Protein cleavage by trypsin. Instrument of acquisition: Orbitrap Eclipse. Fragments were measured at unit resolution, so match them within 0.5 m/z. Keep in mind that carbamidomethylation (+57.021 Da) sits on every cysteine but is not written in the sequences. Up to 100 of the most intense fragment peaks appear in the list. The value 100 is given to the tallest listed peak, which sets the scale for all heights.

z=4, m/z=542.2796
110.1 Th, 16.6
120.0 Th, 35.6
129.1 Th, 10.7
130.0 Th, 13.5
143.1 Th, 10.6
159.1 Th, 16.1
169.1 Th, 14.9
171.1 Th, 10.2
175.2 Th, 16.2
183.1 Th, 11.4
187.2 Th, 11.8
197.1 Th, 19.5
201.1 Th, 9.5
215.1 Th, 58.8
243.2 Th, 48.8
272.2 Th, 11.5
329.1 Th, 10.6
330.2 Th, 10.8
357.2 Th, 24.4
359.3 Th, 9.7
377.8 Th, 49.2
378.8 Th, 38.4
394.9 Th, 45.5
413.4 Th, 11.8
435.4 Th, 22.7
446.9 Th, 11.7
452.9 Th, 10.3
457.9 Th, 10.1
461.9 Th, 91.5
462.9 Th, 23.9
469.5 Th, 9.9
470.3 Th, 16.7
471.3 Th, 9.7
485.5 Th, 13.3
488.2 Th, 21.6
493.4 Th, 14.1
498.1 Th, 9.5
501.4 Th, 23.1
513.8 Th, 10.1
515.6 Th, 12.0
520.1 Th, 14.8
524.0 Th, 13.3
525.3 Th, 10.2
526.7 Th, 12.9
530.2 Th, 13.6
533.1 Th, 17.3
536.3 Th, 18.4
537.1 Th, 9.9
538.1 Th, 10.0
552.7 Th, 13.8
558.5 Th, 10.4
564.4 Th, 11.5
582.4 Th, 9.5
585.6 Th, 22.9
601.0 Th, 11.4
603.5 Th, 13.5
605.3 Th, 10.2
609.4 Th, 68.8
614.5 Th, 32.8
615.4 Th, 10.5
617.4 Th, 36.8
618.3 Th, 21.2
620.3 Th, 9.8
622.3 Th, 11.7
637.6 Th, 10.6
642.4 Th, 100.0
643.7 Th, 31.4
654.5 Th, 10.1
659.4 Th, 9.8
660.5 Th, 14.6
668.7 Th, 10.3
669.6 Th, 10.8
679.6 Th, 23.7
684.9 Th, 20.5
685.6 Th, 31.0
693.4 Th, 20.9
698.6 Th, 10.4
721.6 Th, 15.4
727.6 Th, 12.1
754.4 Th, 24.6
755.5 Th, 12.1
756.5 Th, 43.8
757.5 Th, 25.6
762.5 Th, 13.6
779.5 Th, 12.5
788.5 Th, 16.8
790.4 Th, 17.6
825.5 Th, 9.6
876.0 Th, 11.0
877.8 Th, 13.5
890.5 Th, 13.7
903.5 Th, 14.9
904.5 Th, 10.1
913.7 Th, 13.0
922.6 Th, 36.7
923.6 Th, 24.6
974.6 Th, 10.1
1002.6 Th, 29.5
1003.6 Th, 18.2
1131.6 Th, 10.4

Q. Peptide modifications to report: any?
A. No, there is none to report.

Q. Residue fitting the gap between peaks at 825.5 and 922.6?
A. The gap is 97.1, which matches proline (P), residue mass 97.1.

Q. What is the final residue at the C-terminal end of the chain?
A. The residue is arginine (R).

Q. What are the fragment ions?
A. y1 +R (175.2), y3 +AL (359.3), y5 +EE (617.4), y6 +H (754.4), y6++ (377.8), y7 +A (825.5), y8 +P (922.6), y8++ (461.9), y11++ +AGL (582.4), y16++ (877.8), y17+++ +A (609.4), y18+++ +V (642.4), b2 +LE (243.2), b11 (1131.6), a2 (215.1), b4 or y7++ (413.4), b5 or y4-H2O (470.3), immonium H (110.1), immonium F (120.0), y6 iso1 (755.5), y8 iso1 (923.6)

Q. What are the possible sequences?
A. LEVAGDRFDAGLPAHEEALR
Assignment confidence: 99%

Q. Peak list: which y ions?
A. y1, y3, y5, y6, y7, y8, y11, y16, y17 and y18.